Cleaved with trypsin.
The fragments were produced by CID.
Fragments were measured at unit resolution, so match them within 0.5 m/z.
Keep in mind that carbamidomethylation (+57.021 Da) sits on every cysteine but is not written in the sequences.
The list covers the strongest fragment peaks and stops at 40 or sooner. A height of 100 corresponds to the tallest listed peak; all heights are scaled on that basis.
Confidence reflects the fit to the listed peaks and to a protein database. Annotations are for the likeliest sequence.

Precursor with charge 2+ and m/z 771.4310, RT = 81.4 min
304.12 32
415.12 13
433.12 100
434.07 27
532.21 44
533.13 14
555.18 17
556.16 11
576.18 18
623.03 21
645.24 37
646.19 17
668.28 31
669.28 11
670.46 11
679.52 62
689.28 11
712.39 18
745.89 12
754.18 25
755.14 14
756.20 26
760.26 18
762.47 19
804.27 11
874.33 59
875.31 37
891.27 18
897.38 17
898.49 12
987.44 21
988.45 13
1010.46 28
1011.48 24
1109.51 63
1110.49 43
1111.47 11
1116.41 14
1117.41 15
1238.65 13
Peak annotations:
m/z 304.12: y2
m/z 415.12: y3-H2O
m/z 433.12: y3
m/z 434.07: y3 iso1
m/z 532.21: y4
m/z 533.13: y4 iso1
m/z 555.18: b5
m/z 645.24: y5
m/z 646.19: y5 iso1
m/z 668.28: b6
m/z 669.28: b6 iso1
m/z 679.52: y11²⁺
m/z 756.20: y6-NH3
m/z 762.47: precursor-H2O²⁺
m/z 874.33: y7
m/z 875.31: y7 iso1
m/z 897.38: b8
m/z 898.49: b8 iso1
m/z 987.44: y8
m/z 988.45: y8 iso1
m/z 1010.46: b9
m/z 1109.51: b10
m/z 1110.49: b10 iso1
m/z 1116.41: y9
m/z 1238.65: b11
Putative peptide: AILQEITQLVEER, probability 0.99
Modifications: none; Calculated mass: 1540.8461 Da; Error: +0.9 ppm; Intensity explained: 76%; Backbone bonds with an ion: 8 of 12; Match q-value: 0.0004; Neutral mass: 1540.847 Da